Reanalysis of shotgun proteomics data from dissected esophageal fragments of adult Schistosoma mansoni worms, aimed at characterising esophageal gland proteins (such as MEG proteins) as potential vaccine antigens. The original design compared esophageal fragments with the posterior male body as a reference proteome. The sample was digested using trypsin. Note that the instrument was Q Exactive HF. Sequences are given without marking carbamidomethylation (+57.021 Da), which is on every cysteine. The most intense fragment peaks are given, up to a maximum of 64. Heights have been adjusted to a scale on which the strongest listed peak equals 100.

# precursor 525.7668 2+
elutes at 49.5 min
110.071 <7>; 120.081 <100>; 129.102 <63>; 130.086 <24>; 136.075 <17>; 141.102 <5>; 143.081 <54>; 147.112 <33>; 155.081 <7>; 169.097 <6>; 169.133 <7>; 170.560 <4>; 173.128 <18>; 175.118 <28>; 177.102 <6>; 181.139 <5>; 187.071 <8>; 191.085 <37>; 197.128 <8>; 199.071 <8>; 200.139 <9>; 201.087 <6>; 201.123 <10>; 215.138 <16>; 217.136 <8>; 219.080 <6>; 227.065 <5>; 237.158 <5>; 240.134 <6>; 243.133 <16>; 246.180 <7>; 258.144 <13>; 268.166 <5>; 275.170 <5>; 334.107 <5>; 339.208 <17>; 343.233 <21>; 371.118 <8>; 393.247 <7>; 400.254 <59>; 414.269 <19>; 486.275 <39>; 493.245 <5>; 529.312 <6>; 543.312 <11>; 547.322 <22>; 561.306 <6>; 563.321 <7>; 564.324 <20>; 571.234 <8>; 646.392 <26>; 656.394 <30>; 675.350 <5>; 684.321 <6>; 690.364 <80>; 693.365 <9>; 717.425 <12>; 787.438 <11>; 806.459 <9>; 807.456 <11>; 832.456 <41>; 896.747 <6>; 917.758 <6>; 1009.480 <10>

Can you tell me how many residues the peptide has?
It contains 10 residues.

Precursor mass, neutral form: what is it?
Using (m/z − 1.00728) × 2, the mass is 1049.519 Da.

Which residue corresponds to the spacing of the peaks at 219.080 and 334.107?
Observed 115.027, residue mass 115.027, matched to aspartate (D).

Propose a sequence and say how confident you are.
SMDAVFPGVK
Confidence: 99%
Next best: none

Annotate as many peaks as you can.
120.08: immonium F, 129.10: y1-18, 130.09: y1-17, 147.11: y1, 191.09: a2, 219.08: b2, 246.18: y2, 334.11: b3, 400.25: y4, 547.32: y5, 646.39: y6, 717.43: y7, 832.46: y8

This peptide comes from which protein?
Methionine aminopeptidase (A0A3Q0KNJ9), residues 239 to 248 (other genes whose proteins hold it: 1).

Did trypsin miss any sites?
No missed cleavages.

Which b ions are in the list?
b2 and b3.

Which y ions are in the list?
y1, y2, y4, y5, y6, y7 and y8.